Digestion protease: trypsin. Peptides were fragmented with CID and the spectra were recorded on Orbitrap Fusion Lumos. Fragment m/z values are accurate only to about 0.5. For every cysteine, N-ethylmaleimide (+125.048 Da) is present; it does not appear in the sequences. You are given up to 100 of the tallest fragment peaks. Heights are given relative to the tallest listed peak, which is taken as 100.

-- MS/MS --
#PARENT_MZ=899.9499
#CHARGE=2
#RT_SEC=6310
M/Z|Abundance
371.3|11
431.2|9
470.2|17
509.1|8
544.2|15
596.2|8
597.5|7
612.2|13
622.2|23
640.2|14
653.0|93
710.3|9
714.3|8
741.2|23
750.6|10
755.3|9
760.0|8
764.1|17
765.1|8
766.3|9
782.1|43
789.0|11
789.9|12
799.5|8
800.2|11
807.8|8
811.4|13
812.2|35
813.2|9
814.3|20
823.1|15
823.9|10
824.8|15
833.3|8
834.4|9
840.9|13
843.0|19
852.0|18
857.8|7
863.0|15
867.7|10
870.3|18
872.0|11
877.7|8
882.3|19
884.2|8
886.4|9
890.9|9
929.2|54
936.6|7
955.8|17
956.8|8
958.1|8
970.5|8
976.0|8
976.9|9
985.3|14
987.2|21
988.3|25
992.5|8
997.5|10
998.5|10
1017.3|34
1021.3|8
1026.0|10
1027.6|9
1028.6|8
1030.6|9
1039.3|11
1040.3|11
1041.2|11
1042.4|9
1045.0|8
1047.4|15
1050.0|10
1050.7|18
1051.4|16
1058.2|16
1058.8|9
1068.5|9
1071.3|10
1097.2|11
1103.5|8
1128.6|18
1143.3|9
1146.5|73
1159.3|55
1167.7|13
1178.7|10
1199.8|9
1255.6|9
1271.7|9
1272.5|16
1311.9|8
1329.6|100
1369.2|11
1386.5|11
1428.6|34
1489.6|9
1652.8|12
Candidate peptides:
#1 GTLVVGITEFEPMDYK (confidence 99%)
Formula: C82H127N17O26S; Precursor error: -0.4 ppm; Explained intensity: 41%; Cleavages seen: 9 of 15; Order not shown by the fragments: G1-V4, P12-D14, Y15-K16
Fragment matches:
1329.6,y11
653.0,y5
1146.5,b11
1159.3,y9
929.2,y7
782.1,y6
1017.3,b10
1428.6,y12
622.2,b7-H2O
741.2,b8
870.3,b9
470.2,b5
1058.2,y8
1272.5,y10
640.2,b7
612.2,a7
890.9,prec-H2O^2+
1489.6,b14
509.1,b6-H2O